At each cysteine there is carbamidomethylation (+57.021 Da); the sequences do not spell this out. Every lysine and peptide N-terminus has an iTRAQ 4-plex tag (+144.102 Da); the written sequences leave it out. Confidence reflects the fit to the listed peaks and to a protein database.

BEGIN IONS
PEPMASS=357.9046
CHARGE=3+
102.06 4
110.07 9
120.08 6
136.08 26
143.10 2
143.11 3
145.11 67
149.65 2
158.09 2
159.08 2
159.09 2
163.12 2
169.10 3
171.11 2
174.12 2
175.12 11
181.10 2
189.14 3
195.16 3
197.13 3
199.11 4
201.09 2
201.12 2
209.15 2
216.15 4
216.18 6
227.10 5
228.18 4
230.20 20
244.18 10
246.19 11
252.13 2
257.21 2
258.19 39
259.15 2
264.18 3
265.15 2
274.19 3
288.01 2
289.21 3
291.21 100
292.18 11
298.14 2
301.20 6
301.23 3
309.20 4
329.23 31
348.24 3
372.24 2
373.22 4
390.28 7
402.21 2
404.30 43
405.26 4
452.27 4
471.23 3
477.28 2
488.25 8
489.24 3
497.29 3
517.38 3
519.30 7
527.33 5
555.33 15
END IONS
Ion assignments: 291.21: y1 +K, 404.30: y2 +L, 517.38: y3 +I, 216.15: y4(3+) +E, 372.24: y5(2+) +P, 258.19: b1 +I, 329.23: b2 +A, 555.33: b4 +PE, 274.19: y1-17, 230.20: a1, 301.23: a2, 527.33: a4, 169.10: int(AP), 199.11: int(PE-28), 227.10: int(PE), 298.14: int(APE), 102.06: immonium E, 145.11: intact tag
Leading candidate: IAPEILK
Estimated probability: 0.80
Runners-up: LAPEILK (confidence 0.15)

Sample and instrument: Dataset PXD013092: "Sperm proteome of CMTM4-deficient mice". Organism: Mus musculus. The sample: material: sperm; itraq mix: Cmtm4 knockout and wild type. Protein cleavage by trypsin. Analysis was carried out on Q Exactive.